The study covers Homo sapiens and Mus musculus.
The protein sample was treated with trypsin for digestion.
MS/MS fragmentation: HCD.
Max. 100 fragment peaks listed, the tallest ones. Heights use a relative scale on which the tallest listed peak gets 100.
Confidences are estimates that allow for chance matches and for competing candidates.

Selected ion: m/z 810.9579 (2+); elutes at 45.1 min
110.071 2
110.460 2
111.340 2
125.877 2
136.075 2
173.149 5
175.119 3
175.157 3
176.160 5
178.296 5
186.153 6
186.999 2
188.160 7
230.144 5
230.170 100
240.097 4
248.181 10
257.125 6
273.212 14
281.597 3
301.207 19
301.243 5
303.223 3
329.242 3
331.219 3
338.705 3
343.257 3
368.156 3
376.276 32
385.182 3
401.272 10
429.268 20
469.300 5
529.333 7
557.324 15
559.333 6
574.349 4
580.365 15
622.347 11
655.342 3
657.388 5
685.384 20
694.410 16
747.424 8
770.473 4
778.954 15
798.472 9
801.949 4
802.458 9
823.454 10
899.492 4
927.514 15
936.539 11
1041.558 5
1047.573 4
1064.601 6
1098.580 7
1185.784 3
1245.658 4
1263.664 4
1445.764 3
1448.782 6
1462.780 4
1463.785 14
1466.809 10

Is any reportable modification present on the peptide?
Modified: yes (a TMT 6/10/11-plex tag on the N-terminus and a TMT 6/10/11-plex tag on K10).

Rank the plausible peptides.
[TMT6plex]-AQQQLENGFK[TMT6plex], near certain

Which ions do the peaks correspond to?
376.28 y1
580.37 y3
694.41 y4
823.45 y5
936.54 y6
1064.60 y7
301.21 b1
429.27 b2
557.32 b3
685.38 b4
798.47 b5
927.51 b6
1041.56 b7
1098.58 b8
1245.66 b9
1047.57 y7-NH3
273.21 a1
401.27 a2
529.33 a3
657.39 a4
770.47 a5
801.95 precursor-H2O²⁺
802.46 precursor-NH3²⁺
257.13 QQ internal
385.18 QQQ internal
230.17 cleaved tag

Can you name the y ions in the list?
y1, y3, y4, y5, y6 and y7.

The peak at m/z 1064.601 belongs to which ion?
m/z 1064.601 = y7; the last 7 residues (QLENGFK), charge 1+.

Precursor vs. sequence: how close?
The deviation from the calculated m/z of 810.9591 is -1.5 ppm.

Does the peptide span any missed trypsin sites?
No.